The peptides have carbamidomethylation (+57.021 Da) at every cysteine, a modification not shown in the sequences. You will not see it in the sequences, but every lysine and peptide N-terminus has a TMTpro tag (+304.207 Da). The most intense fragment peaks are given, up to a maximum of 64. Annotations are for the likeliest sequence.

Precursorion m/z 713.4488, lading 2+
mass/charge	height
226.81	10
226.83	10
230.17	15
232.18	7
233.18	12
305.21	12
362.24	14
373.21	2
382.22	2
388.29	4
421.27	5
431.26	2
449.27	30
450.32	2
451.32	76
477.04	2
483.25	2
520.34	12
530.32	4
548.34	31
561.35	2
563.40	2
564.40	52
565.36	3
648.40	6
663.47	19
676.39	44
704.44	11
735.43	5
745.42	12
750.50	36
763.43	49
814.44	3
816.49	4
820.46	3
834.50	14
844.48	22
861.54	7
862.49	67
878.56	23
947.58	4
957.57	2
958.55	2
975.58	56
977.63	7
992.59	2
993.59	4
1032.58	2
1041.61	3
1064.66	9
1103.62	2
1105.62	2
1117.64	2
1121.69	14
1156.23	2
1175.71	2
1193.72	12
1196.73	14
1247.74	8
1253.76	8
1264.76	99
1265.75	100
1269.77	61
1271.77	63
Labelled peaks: y1 451.32, b6 862.49, b7 975.58, y2 564.40, b5 763.43, b4 676.39, y4 750.50, b3 548.34, b2 449.27, y5 878.56, b6-H2O 844.48, y3 663.47, a6 834.50, b1 362.24, a3 520.34, intact tag 305.21, b5-H2O 745.42, precursor-H2O²⁺ 704.44, y7 1064.66, y6 977.63, y5-NH3 861.54, a4 648.40, a2 421.27, a5 735.43, a7 947.58, b3-H2O 530.32, b7-NH3 958.55, b7-H2O 957.57, b2-H2O 431.26
Top candidate: GSVQSVIK [firm, 99%]
Modifications: only the fixed ones
Molecular formula: C51[13C]14H114N12[15N]4O18
Error: -1.2 ppm
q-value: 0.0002
Protein: Carboxyl-terminal protease (ctpA, Q6MRC0)
Residues: 324-331
Neutral mass: 1424.883 Da
Residues whose order the peaks leave open: none

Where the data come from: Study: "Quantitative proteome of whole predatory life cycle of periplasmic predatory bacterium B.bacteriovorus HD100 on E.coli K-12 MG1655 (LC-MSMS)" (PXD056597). organism=Bdellovibrio bacteriovorus HD100. The protease used was trypsin. Recorded on Orbitrap Fusion Lumos.